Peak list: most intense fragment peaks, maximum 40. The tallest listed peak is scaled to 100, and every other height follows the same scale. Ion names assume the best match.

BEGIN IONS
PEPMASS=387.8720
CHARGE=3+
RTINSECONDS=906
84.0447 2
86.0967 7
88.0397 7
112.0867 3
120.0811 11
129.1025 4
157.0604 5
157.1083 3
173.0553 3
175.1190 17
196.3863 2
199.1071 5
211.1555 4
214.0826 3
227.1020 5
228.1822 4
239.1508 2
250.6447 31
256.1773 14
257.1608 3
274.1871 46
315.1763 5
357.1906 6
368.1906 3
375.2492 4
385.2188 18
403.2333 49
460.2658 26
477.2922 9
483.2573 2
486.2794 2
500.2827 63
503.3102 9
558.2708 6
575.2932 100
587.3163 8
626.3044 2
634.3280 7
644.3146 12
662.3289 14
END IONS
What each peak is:
- immonium E-H2O, 84.0447
- immonium D, 88.0397
- immonium R-NH3, 112.0867
- b2-NH3++, 120.0811
- y1-H2O+, 157.1083
- int. GD, 173.0553
- y1+, 175.1190
- int. PE-CO, 199.1071
- int. PE, 227.1020
- a2+, 228.1822
- b2-NH3+, 239.1508
- y4++, 250.6447
- b2+, 256.1773
- y2-NH3+, 257.1608
- y2+, 274.1871
- a3+, 375.2492
- y3-H2O+, 385.2188
- y3+, 403.2333
- b4+, 460.2658
- y4-NH3+, 483.2573
- y4+, 500.2827
- b5-NH3+, 558.2708
- b5+, 575.2932
- y5+, 587.3163
- a6+, 634.3280
- b6-H2O+, 644.3146
- b6+, 662.3289
Match: RVFGDSPEVR [99%]
Mods: none
Calculated monoisotopic mass: 1160.5938 Da
Backbone bonds with an ion: 7 of 9
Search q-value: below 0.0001
Protein match: Dephospho-CoA kinase (SMACR_06457, A0A8S8ZNR2)
Residues: 90-99
Order taken from the database: R1-V2, F3-G4

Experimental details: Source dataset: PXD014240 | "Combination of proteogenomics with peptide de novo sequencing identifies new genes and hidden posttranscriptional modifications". Biological source: Sordaria macrospora. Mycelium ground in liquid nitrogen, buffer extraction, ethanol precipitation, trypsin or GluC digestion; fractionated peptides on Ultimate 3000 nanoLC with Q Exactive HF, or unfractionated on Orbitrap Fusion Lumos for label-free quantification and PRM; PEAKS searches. Recorded for this sample: strain: R19027 (wild type); genotype: wild type; genome: PRJNA391581; material: mycelium; time: 7 days; medium: BMM liquid medium; method: trypsin digestion, pH 8. The protease here was trypsin.